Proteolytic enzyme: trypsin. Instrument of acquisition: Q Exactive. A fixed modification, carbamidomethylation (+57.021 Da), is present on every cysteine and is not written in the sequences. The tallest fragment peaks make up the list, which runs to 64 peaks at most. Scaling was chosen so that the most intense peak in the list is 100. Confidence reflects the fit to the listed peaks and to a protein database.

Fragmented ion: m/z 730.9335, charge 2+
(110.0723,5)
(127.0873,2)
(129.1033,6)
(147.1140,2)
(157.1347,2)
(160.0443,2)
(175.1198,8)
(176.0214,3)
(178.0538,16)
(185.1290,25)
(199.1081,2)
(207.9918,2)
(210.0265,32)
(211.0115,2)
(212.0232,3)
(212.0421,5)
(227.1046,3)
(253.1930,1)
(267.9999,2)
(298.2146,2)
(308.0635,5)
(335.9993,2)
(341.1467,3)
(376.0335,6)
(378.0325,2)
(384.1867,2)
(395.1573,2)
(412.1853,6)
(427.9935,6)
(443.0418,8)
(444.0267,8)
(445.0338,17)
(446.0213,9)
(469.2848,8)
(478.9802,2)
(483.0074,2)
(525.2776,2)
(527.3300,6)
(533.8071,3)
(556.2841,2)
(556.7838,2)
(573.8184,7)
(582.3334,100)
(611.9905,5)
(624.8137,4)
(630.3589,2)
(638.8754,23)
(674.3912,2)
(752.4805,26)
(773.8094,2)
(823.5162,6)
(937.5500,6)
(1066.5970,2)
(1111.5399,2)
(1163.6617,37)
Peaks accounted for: 175.1198: y1 +R; 527.3300: y5; 752.4805: y7 +PK; 823.5162: y8 +A; 937.5500: y9 +N; 469.2848: y9^2; 1066.5970: y10 +E; 533.8071: y10^2; 1163.6617: y11 +P; 582.3334: y11^2; 638.8754: y12^2 +L; 674.3912: y13^2 +A; 185.1290: b2 +IA; 298.2146: b3 +L; 573.8184: y11-NH3^2; 630.3589: y12-NH3^2; 157.1347: a2; 199.1081: int(PE-CO); 227.1046: int(PE); 341.1467: int(PEN); 412.1853: int(PENA)
Candidate: IALPENAPKPAAIR
Estimated confidence: high
Mods: none; Molecular formula: C66H113N19O18; Monoisotopic mass: 1459.8511 Da; Explained intensity: 62%; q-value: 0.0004; Observed mass: 1459.852 Da; Stretches of unproven order: P8-K9, P10-I13